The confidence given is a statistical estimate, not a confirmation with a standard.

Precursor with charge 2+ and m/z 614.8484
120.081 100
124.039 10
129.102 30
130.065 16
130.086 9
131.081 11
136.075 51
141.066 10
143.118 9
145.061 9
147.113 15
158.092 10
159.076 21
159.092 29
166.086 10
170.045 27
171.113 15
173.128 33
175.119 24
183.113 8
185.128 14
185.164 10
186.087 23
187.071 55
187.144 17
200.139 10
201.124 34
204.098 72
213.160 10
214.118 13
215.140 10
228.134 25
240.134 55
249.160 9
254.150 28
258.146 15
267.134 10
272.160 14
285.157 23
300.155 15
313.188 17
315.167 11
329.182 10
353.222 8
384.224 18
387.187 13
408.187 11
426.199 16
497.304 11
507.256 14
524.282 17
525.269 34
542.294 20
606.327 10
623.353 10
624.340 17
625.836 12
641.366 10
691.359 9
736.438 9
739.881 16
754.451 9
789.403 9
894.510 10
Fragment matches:
- 131.081: a2
- 141.066: b2-H2O
- 159.076: b2
- 186.087: y2-H2O
- 187.071: y2-NH3
- 204.098: y2
- 240.134: b3-H2O
- 254.150: int. TVA-H2O
- 258.146: b3
- 272.160: int. TVA
- 285.157: int. VAN
- 300.155: y3-NH3
- 313.188: int. NVV
- 315.167: int. SLN
- 329.182: b4
- 384.224: int. VANV
- 387.187: y4-NH3
- 426.199: b5-NH3
- 524.282: b6-H2O
- 525.269: b6-NH3
- 542.294: b6
- 606.327: prec-NH3^2+
- 623.353: b7-H2O
- 624.340: b7-NH3
- 641.366: b7
- 736.438: b8-H2O
- 754.451: b8
- 894.510: b10-H2O
Best match: GTVANVVLASLNA
Match probability: 99%
Modifications: none | Formula: C53H93N15O18 | Precursor mass error: -0.0 ppm | Matched intensity: 47% | Specificity: one end was not made by the enzyme | Order not shown by the fragments: G1-T2, N5-V6, A9-L11, N12-A13

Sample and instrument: Proteolytic enzyme: trypsin. Instrument: Q Exactive HF, HCD.